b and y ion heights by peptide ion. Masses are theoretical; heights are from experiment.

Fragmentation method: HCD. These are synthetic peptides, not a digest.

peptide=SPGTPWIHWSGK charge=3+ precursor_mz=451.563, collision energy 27
* 1010.521 11.7 [y8+]
* 913.468 9.7 [y7+]
* 727.389 13.5 [y6+]
* 633.325 7.2 [y11++]
* 626.293 1.8 [b6+]
* 614.305 23.3 [y5+]
* 603.788 1.2 [b11++]
* 584.799 19.8 [y10++]
* 575.277 1.1 [b10++]
* 556.288 12.7 [y9++]
* 531.761 0.5 [b9++]
* 505.764 100.0 [y8++]
* 477.246 15.6 [y4+]
* 457.238 3.6 [y7++]
* 440.214 0.7 [b5+]
* 438.722 0.7 [b8++]
* 364.198 1.4 [y6++]
* 343.161 3.9 [b4+]
* 307.656 9.2 [y5++]
* 291.166 5.8 [y3+]
* 242.114 3.9 [b3+]
* 204.134 3.9 [y2+]
* 185.092 15.4 [b2+]
* 147.113 2.6 [y1+]

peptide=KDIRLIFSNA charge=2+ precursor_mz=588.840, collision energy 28
* 1087.626 6.4 [b9+]
* 1048.579 55.1 [y9+]
* 973.583 50.6 [b8+]
* 933.552 32.6 [y8+]
* 886.551 75.1 [b7+]
* 820.468 10.9 [y7+]
* 739.482 85.9 [b6+]
* 626.398 16.9 [b5+]
* 551.282 4.5 [y5+]
* 544.317 100.0 [b9++]
* 513.314 14.4 [b4+]
* 487.295 42.3 [b8++]
* 443.779 27.7 [b7++]
* 438.198 35.9 [y4+]
* 370.245 11.8 [b6++]
* 357.213 6.6 [b3+]
* 291.130 40.3 [y3+]
* 244.129 25.4 [b2+]
* 204.098 62.4 [y2+]

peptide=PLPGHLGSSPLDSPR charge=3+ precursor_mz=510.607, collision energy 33
* 1028.537 25.4 [y10+]
* 915.453 65.3 [y9+]
* 858.432 17.6 [y8+]
* 771.400 14.9 [y7+]
* 716.881 17.9 [y14++]
* 684.367 47.1 [y6+]
* 660.339 100.0 [y13++]
* 611.812 8.0 [y12++]
* 587.315 17.3 [y5+]
* 583.302 31.5 [y11++]
* 502.277 17.2 [b5+]
* 474.231 22.3 [y4+]
* 458.230 7.7 [y9++]
* 423.727 6.9 [b9++]
* 359.204 42.3 [y3+]
* 342.687 16.1 [y6++]
* 272.172 8.2 [y2+]
* 211.144 52.0 [b2+]
* 175.119 16.6 [y1+]

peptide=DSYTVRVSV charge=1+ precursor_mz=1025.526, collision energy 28
* 910.499 100.0 [y8+]
* 823.467 3.5 [y7+]
* 722.347 12.9 [b6+]
* 559.356 3.0 [y5+]
* 467.177 6.6 [b4+]
* 460.288 3.3 [y4+]

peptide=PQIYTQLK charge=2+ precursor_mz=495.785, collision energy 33
* 893.509 27.4 [y7+]
* 765.451 75.9 [y6+]
* 731.372 5.6 [b6+]
* 652.366 43.8 [y5+]
* 603.314 5.7 [b5+]
* 502.266 8.9 [b4+]
* 489.303 22.6 [y4+]
* 388.255 8.3 [y3+]
* 339.203 19.0 [b3+]
* 260.197 15.0 [y2+]
* 226.119 100.0 [b2+]
* 147.113 33.3 [y1+]

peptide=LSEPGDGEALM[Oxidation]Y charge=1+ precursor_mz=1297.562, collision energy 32
* 969.452 12.6 [b10+]
* 968.403 100.0 [y9+]
* 856.368 29.6 [b9+]
* 785.331 16.0 [b8+]
* 513.238 5.5 [y4+]
* 442.201 15.5 [y3+]
* 330.166 4.4 [b3+]
* 329.117 54.9 [y2+]

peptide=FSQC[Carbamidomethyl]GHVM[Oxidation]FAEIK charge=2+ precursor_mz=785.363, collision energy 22
* 1423.613 45.6 [b12+]
* 1310.529 100.0 [b11+]
* 1207.560 21.9 [y10+]
* 1181.487 27.4 [b10+]
* 1110.450 14.6 [b9+]
* 1047.529 33.1 [y9+]
* 990.508 21.9 [y8+]
* 963.381 18.2 [b8+]
* 853.449 28.6 [y7+]
* 816.346 55.1 [b7+]
* 754.380 66.1 [y6+]
* 717.277 28.7 [b6+]
* 712.310 54.2 [b12++]
* 711.829 40.6 [y12++]
* 668.313 73.3 [y11++]
* 655.768 54.7 [b11++]
* 607.345 21.6 [y5+]
* 604.284 40.7 [y10++]
* 460.277 16.1 [y4+]
* 389.239 30.5 [y3+]
* 363.166 11.7 [b3+]
* 260.197 97.9 [y2+]
* 147.113 44.6 [y1+]